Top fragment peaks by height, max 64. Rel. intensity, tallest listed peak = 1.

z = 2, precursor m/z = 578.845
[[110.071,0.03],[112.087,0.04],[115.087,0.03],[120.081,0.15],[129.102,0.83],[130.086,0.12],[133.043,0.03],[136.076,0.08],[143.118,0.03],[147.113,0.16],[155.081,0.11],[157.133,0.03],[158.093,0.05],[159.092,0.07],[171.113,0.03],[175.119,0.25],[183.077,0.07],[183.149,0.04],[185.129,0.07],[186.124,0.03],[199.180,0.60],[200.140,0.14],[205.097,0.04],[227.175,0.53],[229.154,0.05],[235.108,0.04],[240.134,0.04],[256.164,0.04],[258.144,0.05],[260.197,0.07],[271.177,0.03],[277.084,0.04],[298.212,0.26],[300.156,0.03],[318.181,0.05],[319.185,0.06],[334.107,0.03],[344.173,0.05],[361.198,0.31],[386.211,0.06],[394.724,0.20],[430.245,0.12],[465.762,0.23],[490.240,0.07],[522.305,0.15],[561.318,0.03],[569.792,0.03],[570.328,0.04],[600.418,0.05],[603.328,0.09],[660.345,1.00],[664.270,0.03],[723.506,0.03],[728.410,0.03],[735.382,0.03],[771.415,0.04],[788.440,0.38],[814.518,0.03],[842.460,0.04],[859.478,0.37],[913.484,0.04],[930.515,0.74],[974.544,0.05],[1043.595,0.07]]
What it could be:
* LLAAKGLEWR (0.99)
Modifications: none; Formula: C54H89N15O13; Calculated monoisotopic mass: 1155.6764 Da; Intensity explained: 72%; Cleavages seen: 9 of 9
Peak annotations:
[[110.071,0.03] (?),[112.087,0.04] (immonium R-NH3),[115.087,0.03] (?),[120.081,0.15] (?),[129.102,0.83] (?),[130.086,0.12] (?),[133.043,0.03] (?),[136.076,0.08] (?),[143.118,0.03] (int. GL-CO),[147.113,0.16] (?),[155.081,0.11] (?),[157.133,0.03] (int. LA-CO),[158.093,0.05] (y1-NH3),[159.092,0.07] (immonium W),[171.113,0.03] (int. GL),[175.119,0.25] (y1),[183.077,0.07] (?),[183.149,0.04] (?),[185.129,0.07] (int. LA),[186.124,0.03] (int. KG),[199.180,0.60] (a2),[200.140,0.14] (int. AK),[205.097,0.04] (?),[227.175,0.53] (b2),[229.154,0.05] (?),[235.108,0.04] (?),[240.134,0.04] (?),[256.164,0.04] (int. LAA),[258.144,0.05] (?),[260.197,0.07] (?),[271.177,0.03] (int. AAK),[277.084,0.04] (?),[298.212,0.26] (b3),[300.156,0.03] (int. GLE),[318.181,0.05] (?),[319.185,0.06] (?),[334.107,0.03] (?),[344.173,0.05] (y2-NH3),[361.198,0.31] (y2),[386.211,0.06] (y6-NH3++),[394.724,0.20] (y6++),[430.245,0.12] (y7++),[465.762,0.23] (y8++),[490.240,0.07] (y3),[522.305,0.15] (y9++),[561.318,0.03] (?),[569.792,0.03] (?),[570.328,0.04] (parent-NH3++),[600.418,0.05] (?),[603.328,0.09] (y4),[660.345,1.00] (y5),[664.270,0.03] (?),[723.506,0.03] (?),[728.410,0.03] (?),[735.382,0.03] (?),[771.415,0.04] (y6-NH3),[788.440,0.38] (y6),[814.518,0.03] (?),[842.460,0.04] (?),[859.478,0.37] (y7),[913.484,0.04] (y8-NH3),[930.515,0.74] (y8),[974.544,0.05] (?),[1043.595,0.07] (y9)]

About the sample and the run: Peptide fragmentation: HCD. Source: synthetic peptides.